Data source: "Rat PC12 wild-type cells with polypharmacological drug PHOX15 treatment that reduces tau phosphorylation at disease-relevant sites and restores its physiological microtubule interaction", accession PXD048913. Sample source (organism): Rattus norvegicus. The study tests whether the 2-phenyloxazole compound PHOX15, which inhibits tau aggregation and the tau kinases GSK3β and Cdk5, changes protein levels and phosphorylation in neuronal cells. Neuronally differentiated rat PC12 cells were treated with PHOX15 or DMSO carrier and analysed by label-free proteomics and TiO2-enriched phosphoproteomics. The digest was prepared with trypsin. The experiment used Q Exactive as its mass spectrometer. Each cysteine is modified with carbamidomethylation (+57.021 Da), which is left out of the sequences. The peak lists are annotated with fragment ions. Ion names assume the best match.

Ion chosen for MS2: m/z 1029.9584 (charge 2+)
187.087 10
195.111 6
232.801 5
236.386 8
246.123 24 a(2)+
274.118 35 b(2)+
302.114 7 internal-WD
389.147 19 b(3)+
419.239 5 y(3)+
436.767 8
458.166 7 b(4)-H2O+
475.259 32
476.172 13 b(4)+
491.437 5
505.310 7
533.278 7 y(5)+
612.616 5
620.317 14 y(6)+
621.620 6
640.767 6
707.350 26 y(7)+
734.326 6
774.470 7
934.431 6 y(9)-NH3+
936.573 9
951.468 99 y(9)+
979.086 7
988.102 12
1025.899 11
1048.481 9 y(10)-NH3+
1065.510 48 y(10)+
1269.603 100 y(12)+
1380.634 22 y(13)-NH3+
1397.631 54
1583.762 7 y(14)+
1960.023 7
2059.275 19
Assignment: SWDSWQGFNPFSSGGPFR
Confidence: 0.99
Chemical formula: C96H123N25O27 | Precursor error: +0.1 ppm | Matched intensity: 66% | Cleavages seen: 10 of 17 | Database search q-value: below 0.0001 | Protein: DnaJ homolog subfamily C member 3 (Dnajc3, Q9R0T3) | Position in protein: 481-498 | Species: Rattus norvegicus | Stretches of unproven order: S1-W2, W5-Q6, G7-F8, P10-F11, P16-R18